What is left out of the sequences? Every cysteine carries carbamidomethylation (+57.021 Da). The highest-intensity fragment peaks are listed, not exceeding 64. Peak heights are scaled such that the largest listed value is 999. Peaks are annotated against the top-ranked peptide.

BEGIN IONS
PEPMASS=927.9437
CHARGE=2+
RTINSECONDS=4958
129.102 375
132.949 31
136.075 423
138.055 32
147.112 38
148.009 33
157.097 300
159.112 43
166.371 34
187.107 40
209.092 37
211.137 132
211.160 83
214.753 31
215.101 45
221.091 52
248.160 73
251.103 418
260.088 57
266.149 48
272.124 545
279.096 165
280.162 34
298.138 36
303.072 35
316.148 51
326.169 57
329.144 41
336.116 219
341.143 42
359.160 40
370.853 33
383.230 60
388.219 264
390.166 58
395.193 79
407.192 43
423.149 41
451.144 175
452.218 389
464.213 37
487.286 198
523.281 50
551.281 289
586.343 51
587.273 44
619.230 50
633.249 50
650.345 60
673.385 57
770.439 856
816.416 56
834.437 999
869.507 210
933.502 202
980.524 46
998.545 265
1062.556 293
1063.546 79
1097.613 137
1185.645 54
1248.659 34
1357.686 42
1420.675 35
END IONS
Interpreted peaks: a2 = 129.10; imm(Y) = 136.08; y1 = 147.11; b2 = 157.10; internal-SV-CO = 159.11; internal-SV = 187.11; internal-VD = 215.10; internal-YG = 221.09; y2 = 248.16; internal-DY-CO = 251.10; internal-GDS = 260.09; b3 = 272.12; internal-DY = 279.10; internal-SVE-H2O = 298.14; internal-SVE = 316.15; internal-EVP = 326.17; internal-DYG = 336.12; internal-VPSV = 383.23; y4-CH4SO = 388.22; y3 = 395.19; internal-YGDS = 423.15; internal-DYGD = 451.14; y4 = 452.22; y5-CH4SO = 487.29; y5 = 551.28; y6 = 650.35; y7-CH4SO = 673.39; y8-CH4SO = 770.44; y8-H2O = 816.42; y8 = 834.44; y9-CH4SO = 869.51; y9 = 933.50; y10-CH4SO = 998.55; y10 = 1062.56; y11-CH4SO = 1097.61; y12 = 1248.66; y14 = 1420.68
Interpretation: GVDYGDSVEVPSVVGM(+15.99)TK
Confidence: almost certain
Theoretical neutral mass: 1853.8717 Da | Measured neutral mass: 1853.873 Da

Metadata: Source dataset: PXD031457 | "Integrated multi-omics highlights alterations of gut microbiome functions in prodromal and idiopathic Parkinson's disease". Recorded for this sample: organism: human gut metagenome; material: feces; clinical group: idiopathic REM sleep behaviour disorder. The proteins had been digested by trypsin. Spectra from Q Exactive HF.